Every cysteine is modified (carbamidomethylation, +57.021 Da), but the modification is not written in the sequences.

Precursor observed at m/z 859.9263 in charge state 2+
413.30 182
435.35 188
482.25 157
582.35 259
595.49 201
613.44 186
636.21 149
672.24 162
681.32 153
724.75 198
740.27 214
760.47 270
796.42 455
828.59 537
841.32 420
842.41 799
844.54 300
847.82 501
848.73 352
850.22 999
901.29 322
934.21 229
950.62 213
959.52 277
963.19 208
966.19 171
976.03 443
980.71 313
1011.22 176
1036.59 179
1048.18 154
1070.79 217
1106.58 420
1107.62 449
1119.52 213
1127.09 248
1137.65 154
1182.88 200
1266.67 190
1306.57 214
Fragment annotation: y8 (1106.58); y7 (959.52); b7 (760.47); y4 (582.35); y10 (1306.57); b6-H2O (595.49); b11-H2O (1266.67); y3 (435.35); b6 (613.44); b4 (413.30); b9 (1036.59); b5-H2O (482.25); b10 (1137.65)
Top hit: [Acetyl]-ISAVSIFFETM[Oxidation]PYR
Estimated probability: 35%

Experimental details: The specimen is from Arabidopsis thaliana. Digestion was done with trypsin. MS instrument: LTQ Orbitrap Velos. Fragment tolerance: 0.5 m/z.